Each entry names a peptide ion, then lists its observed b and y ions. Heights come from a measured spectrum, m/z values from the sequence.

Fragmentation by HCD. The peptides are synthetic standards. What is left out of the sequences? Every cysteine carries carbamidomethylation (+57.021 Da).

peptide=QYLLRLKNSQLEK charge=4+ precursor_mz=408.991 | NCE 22
147.113 (I=190) = y1;
195.123 (I=20) = y3 2+;
259.153 (I=10) = y4 2+;
276.155 (I=120) = y2;
292.129 (I=10) = b2;
302.669 (I=20) = y5 2+;
372.556 (I=250) = y9 3+;
372.889 (I=160) = b9 3+;
389.239 (I=370) = y3;
410.251 (I=979) = y10 3+;
423.738 (I=30) = y7 2+;
447.945 (I=999) = y11 3+;
480.280 (I=60) = y8 2+;
496.284 (I=190) = b12 3+;
502.300 (I=440) = y12 3+;
517.298 (I=30) = y4;
558.330 (I=50) = y9 2+;
558.830 (I=509) = b9 2+;
614.872 (I=160) = y10 2+;
671.414 (I=60) = y11 2+;
718.373 (I=100) = y6;
787.482 (I=10) = b6

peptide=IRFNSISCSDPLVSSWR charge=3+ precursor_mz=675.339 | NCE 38
175.119 (I=240) = y1;
270.192 (I=60) = b2;
309.672 (I=40) = b5 2+;
361.198 (I=50) = y2;
409.730 (I=50) = b7 2+;
417.261 (I=10) = b3;
422.737 (I=50) = y7 2+;
448.230 (I=100) = y3;
531.304 (I=80) = b4;
535.262 (I=529) = y4;
618.336 (I=430) = b5;
634.331 (I=639) = y5;
731.420 (I=220) = b6;
747.415 (I=280) = y6;
818.452 (I=150) = b7;
844.468 (I=999) = y7;
959.495 (I=60) = y8;
978.483 (I=10) = b8;
1046.526 (I=70) = y9;
1065.515 (I=10) = b9;
1180.542 (I=350) = b10;
1293.589 (I=30) = y11

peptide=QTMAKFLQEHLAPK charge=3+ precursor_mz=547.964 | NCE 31
147.113 (I=370) = y1;
230.114 (I=148) = b2;
244.166 (I=999) = y2;
283.176 (I=37) = y5 2+;
315.203 (I=296) = y3;
428.287 (I=185) = y4;
541.803 (I=185) = y9 2+;
565.346 (I=222) = y5;
605.851 (I=185) = y10 2+;
641.369 (I=333) = y11 2+;
694.388 (I=259) = y6;
699.864 (I=37) = b12 2+;
706.890 (I=370) = y12 2+;
757.413 (I=296) = y13 2+;
822.447 (I=259) = y7;
935.531 (I=148) = y8;
1082.599 (I=148) = y9

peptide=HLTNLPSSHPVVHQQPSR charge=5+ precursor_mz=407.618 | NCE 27
175.119 (I=100) = y1;
251.150 (I=619) = b2;
290.166 (I=50) = b5 2+;
308.164 (I=40) = y5 2+;
349.861 (I=90) = y9 3+;
352.198 (I=100) = b3;
359.204 (I=280) = y3;
376.694 (I=130) = y6 2+;
395.548 (I=120) = y10 3+;
426.228 (I=150) = y7 2+;
453.569 (I=160) = y12 3+;
466.241 (I=999) = b4;
475.762 (I=40) = y8 2+;
485.920 (I=899) = y13 3+;
487.262 (I=140) = y4;
524.288 (I=729) = y9 2+;
579.325 (I=100) = b5;
592.818 (I=100) = y10 2+;
615.321 (I=240) = y5;
636.334 (I=160) = y11 2+;
679.850 (I=200) = y12 2+;
752.380 (I=200) = y6;
851.448 (I=110) = y7;
950.517 (I=30) = y8;
1047.569 (I=220) = y9

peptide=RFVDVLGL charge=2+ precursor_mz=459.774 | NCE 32
132.102 (I=400) = y1;
189.123 (I=539) = y2;
302.207 (I=30) = y3;
403.245 (I=20) = b3;
518.272 (I=999) = b4;
617.341 (I=989) = b5;
730.425 (I=470) = b6;
787.446 (I=330) = b7

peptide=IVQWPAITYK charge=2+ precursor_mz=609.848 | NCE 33
147.113 (I=60) = y1;
213.160 (I=250) = b2;
310.176 (I=70) = y2;
341.218 (I=260) = b3;
346.703 (I=170) = y6 2+;
411.224 (I=200) = y3;
524.308 (I=100) = y4;
527.298 (I=30) = b4;
595.345 (I=80) = y5;
692.398 (I=999) = y6;
878.477 (I=519) = y7;
1006.536 (I=170) = y8;
1105.604 (I=50) = y9

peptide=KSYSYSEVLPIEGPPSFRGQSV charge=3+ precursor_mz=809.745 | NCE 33
118.086 (I=50) = y1;
205.118 (I=140) = y2;
379.198 (I=30) = b3;
423.187 (I=20) = b7 2+;
439.230 (I=190) = y8 2+;
466.230 (I=30) = b4;
472.722 (I=50) = b8 2+;
487.756 (I=999) = y9 2+;
516.267 (I=70) = y10 2+;
529.264 (I=40) = b9 2+;
546.299 (I=60) = y5;
577.790 (I=110) = b10 2+;
629.293 (I=60) = b5;
685.857 (I=260) = y13 2+;
693.368 (I=80) = y6;
716.325 (I=30) = b6;
742.399 (I=40) = y14 2+;
780.400 (I=130) = y7;
845.368 (I=260) = b7;
877.453 (I=659) = y8;
944.436 (I=440) = b8;
974.505 (I=589) = y9;
1031.527 (I=639) = y10;
1057.520 (I=589) = b9;
1154.573 (I=10) = b10;
1155.574 (I=20) = b21 2+;
1160.569 (I=330) = y11;
1267.657 (I=40) = b11;
1273.654 (I=50) = y12;
1370.706 (I=100) = y13;
1396.699 (I=20) = b12;
1453.721 (I=10) = b13